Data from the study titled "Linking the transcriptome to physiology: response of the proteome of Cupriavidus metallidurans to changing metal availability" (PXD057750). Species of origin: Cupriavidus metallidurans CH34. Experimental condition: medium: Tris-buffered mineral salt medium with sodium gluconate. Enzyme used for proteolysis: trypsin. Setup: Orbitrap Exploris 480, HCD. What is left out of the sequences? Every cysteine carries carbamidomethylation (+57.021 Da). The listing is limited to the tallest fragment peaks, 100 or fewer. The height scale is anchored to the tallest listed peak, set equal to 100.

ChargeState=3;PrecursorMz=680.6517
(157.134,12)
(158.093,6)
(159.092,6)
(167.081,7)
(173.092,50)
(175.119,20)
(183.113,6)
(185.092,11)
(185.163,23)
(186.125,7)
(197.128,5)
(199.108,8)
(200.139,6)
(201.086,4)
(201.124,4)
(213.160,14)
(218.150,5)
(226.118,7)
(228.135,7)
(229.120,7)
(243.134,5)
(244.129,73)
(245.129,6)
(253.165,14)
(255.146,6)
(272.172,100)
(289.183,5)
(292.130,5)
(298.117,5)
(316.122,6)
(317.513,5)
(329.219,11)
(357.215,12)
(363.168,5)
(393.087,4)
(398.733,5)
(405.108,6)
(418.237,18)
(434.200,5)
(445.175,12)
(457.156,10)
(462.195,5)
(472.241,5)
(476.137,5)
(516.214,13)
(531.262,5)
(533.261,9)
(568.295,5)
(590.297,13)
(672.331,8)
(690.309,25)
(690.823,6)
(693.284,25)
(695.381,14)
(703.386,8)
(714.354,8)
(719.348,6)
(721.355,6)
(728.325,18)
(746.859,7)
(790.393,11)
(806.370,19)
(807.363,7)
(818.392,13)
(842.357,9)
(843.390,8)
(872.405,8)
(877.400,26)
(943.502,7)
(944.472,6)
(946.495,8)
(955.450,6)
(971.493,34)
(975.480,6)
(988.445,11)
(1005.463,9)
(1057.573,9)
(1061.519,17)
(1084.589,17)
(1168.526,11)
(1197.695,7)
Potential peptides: {"TAAIPSMEAYQALCDEAAK": "99%"}
Elemental formula: C86H138N22O31S2 | Monoisotopic mass: 2038.9340 Da | Mass error: -0.3 ppm | Protein: Acetyl-coenzyme A synthetase (acsA, Q1LL27) | Protein positions: 23-41 | Organism: Cupriavidus metallidurans
Interpreted peaks:
mz,ion
173.09,b2
200.14,y2-H2O
201.12,y2-NH3
218.15,y2
226.12,b3-H2O
244.13,b3
289.18,y3
329.22,a4
357.22,b4
363.17,int AYQ
405.11,int CDE
418.24,y4
434.20,int AYQA
445.18,int PSME
516.21,int PSMEA
533.26,y5
672.33,b7
693.28,y6
806.37,y7
842.36,y15^2
872.41,b9
877.40,y8
988.45,y9-NH3
1005.46,y9
1168.53,y10